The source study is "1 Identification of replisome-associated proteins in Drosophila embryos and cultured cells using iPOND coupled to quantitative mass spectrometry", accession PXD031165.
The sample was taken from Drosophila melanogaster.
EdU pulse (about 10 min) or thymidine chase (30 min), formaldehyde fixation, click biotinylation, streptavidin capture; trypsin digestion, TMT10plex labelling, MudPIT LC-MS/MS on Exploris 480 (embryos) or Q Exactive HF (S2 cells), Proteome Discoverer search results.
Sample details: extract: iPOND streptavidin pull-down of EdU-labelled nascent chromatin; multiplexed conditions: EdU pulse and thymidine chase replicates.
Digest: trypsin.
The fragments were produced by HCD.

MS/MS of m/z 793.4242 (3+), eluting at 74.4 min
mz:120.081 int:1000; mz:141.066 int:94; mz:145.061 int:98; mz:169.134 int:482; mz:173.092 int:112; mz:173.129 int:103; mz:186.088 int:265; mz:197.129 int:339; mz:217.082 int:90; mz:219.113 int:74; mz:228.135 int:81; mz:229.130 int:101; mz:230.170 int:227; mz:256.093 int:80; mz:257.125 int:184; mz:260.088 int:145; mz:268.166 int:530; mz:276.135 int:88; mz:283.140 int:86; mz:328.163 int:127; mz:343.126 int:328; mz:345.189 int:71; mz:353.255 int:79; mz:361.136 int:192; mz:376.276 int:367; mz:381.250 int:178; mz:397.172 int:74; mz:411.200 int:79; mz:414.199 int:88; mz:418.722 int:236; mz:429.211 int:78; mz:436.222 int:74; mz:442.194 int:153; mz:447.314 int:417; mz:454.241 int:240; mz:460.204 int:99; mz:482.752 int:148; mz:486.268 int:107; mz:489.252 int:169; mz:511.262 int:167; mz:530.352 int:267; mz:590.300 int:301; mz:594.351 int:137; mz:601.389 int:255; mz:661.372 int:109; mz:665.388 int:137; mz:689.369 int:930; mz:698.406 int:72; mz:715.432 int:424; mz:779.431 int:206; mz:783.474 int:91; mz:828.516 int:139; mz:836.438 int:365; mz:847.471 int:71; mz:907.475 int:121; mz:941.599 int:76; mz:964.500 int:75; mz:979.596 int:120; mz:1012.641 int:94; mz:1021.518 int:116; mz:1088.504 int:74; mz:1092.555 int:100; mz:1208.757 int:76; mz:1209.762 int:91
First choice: SGDTVFAGGAAATPVALLNAM(ox)AK(tmt)
Assignment confidence: 90%
Could also be: none found
PTMs: oxidation on M21 and a TMT 6/10/11-plex tag on K23 | Elemental formula: C101[13C]4H173N26[15N]O33S | Error: -0.3 ppm | Intensity explained: 52% | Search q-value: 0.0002 | Protein: GM14349p (anon-WO0153538.36, Q9VAC1) | Residues whose order the peaks leave open: S1-G2, F6-L18
Peak identities:
F immonium 120.08
int. PVA 268.17
y5-CH4SO 715.43
y2 447.31
y1 376.28
b4-H2O 343.13
y3-CH4SO 530.35
int. AGG 186.09
y4-CH4SO 601.39
whole tag 230.17
y5 779.43
b4 361.14
int. AGGA 257.13
int. PVAL 381.25
b5-H2O 442.19
b3 260.09
y6-CH4SO 828.52
y4 665.39
y3 594.35
b5 460.20
b2 145.06
y8-CH4SO 1012.64
y10-CH4SO iso1 1209.76
int. FAG 276.14
y7-CH4SO 941.60
y10-CH4SO 1208.76
b13-H2O 1088.50